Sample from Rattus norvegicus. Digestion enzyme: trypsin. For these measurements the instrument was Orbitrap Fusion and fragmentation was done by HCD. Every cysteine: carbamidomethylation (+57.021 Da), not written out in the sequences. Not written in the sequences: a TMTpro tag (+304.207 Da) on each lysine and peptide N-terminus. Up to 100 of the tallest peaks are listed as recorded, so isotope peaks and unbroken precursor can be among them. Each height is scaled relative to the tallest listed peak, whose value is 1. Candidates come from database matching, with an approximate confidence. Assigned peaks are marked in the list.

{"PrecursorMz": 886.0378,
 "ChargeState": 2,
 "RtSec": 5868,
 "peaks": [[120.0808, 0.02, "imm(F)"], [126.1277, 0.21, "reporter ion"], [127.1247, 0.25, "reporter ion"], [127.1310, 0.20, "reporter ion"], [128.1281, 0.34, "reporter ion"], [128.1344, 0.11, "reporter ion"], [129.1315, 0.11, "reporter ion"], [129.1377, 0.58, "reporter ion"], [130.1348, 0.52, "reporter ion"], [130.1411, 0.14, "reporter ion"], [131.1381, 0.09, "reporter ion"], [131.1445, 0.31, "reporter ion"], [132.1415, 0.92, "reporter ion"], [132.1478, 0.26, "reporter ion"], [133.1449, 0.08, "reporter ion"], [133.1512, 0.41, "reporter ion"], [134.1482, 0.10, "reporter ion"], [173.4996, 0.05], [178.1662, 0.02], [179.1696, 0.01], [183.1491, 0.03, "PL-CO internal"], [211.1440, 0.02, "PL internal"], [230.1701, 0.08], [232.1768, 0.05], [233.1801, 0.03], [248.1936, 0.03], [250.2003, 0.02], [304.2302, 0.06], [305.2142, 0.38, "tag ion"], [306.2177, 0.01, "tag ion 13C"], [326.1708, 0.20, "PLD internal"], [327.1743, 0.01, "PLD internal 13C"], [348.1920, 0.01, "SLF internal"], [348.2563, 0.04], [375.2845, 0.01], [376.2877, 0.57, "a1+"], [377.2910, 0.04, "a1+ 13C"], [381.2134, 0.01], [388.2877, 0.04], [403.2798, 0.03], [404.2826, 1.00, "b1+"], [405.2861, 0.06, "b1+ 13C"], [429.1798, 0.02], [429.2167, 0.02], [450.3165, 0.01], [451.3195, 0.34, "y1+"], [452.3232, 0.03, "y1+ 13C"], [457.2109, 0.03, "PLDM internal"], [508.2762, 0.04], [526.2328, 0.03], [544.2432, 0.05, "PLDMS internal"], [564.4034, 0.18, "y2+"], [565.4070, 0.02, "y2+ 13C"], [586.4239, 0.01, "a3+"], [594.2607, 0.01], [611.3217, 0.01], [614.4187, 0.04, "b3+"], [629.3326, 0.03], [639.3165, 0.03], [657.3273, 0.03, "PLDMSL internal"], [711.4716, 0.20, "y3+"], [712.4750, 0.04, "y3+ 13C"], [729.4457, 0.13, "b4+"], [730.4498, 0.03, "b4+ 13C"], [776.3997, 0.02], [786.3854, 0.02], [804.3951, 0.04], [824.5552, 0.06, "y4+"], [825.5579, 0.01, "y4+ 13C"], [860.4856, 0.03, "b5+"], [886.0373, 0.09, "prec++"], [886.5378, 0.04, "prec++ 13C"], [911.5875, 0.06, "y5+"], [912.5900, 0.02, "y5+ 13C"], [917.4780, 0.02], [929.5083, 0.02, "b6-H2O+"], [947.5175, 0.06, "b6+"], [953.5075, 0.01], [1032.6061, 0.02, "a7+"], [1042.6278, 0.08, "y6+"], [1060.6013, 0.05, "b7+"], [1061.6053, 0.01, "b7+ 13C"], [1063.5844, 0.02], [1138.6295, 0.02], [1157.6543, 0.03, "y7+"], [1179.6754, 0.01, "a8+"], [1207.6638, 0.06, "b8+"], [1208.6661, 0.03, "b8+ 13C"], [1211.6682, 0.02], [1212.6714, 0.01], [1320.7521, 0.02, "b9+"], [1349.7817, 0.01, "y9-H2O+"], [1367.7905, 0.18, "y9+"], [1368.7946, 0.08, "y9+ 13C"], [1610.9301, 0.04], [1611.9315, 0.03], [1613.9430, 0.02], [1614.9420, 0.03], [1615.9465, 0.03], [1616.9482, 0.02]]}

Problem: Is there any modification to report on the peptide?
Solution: No modifications to list.

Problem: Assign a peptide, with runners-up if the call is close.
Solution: VPLDMSLFLK, very strong

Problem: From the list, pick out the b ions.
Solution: b1, b3, b4, b5, b6, b7, b8 and b9.

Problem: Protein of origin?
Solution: Unconventional myosin-Va (Myo5a, Q9QYF3), residues 1148 to 1157.

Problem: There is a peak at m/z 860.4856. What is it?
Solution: Peak at m/z 860.4856, assigned b5+: the first 5 residues (VPLDM), charge 1+.

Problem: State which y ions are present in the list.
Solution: y1, y2, y3, y4, y5, y6, y7 and y9.